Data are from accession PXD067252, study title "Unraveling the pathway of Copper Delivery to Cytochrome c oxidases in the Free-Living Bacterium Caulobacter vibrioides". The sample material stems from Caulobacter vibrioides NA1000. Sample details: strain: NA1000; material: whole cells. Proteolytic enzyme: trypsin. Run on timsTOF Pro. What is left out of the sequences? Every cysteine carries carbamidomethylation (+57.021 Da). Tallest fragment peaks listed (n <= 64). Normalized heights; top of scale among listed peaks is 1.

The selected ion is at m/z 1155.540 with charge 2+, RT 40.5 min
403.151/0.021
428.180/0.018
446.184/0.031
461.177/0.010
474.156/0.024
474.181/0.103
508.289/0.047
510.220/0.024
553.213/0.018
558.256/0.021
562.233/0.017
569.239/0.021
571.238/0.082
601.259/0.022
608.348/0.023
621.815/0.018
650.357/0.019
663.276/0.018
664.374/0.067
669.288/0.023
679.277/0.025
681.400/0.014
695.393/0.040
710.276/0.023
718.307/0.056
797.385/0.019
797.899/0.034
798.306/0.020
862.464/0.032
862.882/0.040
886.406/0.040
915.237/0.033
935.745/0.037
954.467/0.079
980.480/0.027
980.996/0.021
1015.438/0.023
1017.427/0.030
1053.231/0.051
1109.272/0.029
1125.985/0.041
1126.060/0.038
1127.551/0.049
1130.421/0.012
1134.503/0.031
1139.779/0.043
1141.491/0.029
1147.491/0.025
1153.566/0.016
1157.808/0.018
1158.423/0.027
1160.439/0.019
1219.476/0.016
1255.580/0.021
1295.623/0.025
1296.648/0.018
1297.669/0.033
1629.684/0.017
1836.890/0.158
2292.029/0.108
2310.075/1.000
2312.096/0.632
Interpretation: GTDEAPFPAEGMSGGEIGVIGYR - 0.90
Mods: none; Calculated monoisotopic mass: 2309.0634 Da; Matched intensity: 46%; Bond coverage: 8 of 22; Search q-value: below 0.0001; Organism: Caulobacter vibrioides; Observed mass: 2309.065 Da; Stretches of unproven order: G1-E4, P8-A9, G11-I17, G18-V19, I20-R23
Ions assigned:
- 403.15: b4
- 474.18: b5
- 508.29: y4
- 571.24: b6
- 664.37: y6
- 718.31: b7
- 886.41: b9
- 954.47: y19++
- 1015.44: b10
- 1295.62: y13
- 1836.89: y18
- 2310.08: parent